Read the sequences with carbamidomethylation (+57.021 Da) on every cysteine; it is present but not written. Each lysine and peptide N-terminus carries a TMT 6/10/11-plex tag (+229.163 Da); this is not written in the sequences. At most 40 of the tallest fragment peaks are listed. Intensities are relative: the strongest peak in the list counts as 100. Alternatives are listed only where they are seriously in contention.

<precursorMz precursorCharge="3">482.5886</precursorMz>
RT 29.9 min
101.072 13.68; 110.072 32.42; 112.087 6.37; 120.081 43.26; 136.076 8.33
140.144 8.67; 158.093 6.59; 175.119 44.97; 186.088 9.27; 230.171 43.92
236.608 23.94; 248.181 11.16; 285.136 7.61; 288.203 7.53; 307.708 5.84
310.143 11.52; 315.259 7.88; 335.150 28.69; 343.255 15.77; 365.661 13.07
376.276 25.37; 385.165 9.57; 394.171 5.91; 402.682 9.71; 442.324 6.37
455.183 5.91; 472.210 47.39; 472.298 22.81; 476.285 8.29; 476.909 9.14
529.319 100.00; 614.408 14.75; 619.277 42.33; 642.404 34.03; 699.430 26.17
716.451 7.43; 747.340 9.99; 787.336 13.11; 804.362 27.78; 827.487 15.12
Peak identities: 175.119 (y1 +R), 335.150 (y2 +C), 472.210 (y3 +H), 236.608 (y3^2+), 619.277 (y4 +F), 310.143 (y4^2+), 747.340 (y5 +Q), 804.362 (y6 +G), 402.682 (y6^2+), 343.255 (b1 +L), 472.298 (b2 +E), 529.319 (b3 +G), 642.404 (b4 +I), 699.430 (b5 +G), 827.487 (b6 +Q), 158.093 (y1-17), 455.183 (y3-17), 365.661 (y5-17^2+), 787.336 (y6-17), 394.171 (y6-17^2+), 315.259 (a1), 614.408 (a4), 476.909 (parent-17^3+), 186.088 (int(GQ)), 285.136 (int(FH)), 101.072 (imm. Q), 110.072 (imm. H), 112.087 (imm. R-17), 120.081 (imm. F), 230.171 (intact tag)
Interpretation: LEGIGQFHCR
Estimated confidence: 99%
Error: -0.6 ppm
Share of listed intensity explained: 88%
Bond coverage: 9 of 9
Source protein: Microtubule-actin cross-linking factor 1, isoforms 1/2/3/4 (Macf1, Q9QXZ0)
Residues: 5082-5091
Taxon: Mus musculus
Observed mass: 1444.744 Da

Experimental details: The sample material stems from Mus musculus. The sample: material: brain; tmt mix: wobbler and wild type; fraction: 12. Protein digestion was performed with trypsin. Mass spectrometer used: Q Exactive.